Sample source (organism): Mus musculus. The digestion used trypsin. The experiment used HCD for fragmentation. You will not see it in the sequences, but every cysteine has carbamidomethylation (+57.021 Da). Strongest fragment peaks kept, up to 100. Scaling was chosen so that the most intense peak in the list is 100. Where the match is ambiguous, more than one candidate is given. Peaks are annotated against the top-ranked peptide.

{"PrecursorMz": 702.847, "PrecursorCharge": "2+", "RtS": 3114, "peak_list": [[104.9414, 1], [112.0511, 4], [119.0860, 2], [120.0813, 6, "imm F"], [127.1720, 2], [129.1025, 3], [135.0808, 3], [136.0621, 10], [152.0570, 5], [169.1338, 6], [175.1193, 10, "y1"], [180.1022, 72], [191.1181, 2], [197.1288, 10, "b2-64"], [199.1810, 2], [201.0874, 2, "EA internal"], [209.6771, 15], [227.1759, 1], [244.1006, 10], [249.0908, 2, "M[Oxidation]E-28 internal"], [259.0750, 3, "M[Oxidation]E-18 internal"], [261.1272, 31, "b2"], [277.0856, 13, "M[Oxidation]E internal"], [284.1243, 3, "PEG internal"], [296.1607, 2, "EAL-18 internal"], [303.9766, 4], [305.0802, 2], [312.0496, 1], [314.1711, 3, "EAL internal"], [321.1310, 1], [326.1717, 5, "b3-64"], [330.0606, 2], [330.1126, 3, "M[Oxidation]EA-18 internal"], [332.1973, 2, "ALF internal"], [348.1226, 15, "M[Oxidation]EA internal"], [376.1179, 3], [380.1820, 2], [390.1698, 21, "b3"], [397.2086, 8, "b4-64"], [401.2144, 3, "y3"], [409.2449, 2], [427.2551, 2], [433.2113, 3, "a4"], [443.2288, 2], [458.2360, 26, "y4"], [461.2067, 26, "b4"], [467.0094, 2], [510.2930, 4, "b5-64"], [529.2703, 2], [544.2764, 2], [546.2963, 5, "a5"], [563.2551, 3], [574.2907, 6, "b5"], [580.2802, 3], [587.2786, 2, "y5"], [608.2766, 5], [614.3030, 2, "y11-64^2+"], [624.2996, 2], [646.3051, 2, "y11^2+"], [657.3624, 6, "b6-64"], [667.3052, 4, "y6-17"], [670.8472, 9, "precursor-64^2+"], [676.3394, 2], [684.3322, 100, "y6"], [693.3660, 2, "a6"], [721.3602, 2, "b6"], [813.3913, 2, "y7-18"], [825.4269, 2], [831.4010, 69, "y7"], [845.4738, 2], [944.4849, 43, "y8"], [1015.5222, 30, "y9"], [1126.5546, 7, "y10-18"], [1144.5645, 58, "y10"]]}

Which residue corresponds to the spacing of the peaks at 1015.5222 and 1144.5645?
The residue matching the gap of 129.0423 is glutamate (E), residue mass 129.0426.

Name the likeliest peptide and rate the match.
#1 LM[Oxidation]EALFPEGPER | 0.99

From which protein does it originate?
Rho guanine nucleotide exchange factor 2 (Arhgef2, Q60875), residues 761 to 772.

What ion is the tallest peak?
Peak m/z 684.3322 -> y6: the last 6 residues (PEGPER), charge 1+.